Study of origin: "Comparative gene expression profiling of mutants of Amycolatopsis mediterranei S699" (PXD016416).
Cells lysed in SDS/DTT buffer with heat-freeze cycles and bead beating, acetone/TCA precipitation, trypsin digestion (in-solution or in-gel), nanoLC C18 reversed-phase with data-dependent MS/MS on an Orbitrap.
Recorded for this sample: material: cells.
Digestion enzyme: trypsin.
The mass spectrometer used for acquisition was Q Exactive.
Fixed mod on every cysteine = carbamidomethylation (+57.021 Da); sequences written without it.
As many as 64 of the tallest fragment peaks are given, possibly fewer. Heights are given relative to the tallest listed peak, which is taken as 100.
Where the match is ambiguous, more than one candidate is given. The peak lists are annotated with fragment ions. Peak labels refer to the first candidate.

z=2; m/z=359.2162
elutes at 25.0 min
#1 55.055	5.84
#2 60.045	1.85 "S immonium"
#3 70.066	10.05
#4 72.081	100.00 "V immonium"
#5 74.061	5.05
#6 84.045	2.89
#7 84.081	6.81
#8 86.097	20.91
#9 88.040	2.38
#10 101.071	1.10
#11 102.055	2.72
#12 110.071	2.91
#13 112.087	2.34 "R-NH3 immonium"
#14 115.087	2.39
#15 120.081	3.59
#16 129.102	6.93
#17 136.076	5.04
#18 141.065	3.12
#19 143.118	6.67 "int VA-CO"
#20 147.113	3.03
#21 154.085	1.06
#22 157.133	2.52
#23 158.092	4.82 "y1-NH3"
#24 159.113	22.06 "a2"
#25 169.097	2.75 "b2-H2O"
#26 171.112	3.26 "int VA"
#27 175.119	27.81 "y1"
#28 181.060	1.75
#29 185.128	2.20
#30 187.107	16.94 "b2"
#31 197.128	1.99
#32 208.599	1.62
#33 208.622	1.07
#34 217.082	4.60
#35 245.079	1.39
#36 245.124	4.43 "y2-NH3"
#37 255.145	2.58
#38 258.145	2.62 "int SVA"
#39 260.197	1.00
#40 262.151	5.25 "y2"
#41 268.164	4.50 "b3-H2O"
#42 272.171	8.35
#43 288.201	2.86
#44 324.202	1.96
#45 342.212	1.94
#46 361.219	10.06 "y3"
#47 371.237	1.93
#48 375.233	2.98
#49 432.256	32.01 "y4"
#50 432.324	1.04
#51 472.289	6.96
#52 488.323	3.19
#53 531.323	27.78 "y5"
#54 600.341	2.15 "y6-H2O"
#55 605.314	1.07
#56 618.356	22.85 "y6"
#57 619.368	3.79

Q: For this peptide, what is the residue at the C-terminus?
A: It is arginine (R).

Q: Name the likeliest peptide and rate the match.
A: VSVAVSR [confident, 99%]

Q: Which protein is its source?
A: Peptidase (RAM_31010, A0A9R0P1Y4), residues 71 to 77.

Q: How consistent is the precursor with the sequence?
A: Computed m/z 359.2163, giving -0.3 ppm error.

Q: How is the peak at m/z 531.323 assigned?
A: At m/z 531.323: y5, corresponding to the last 5 residues (VAVSR), charge 1+.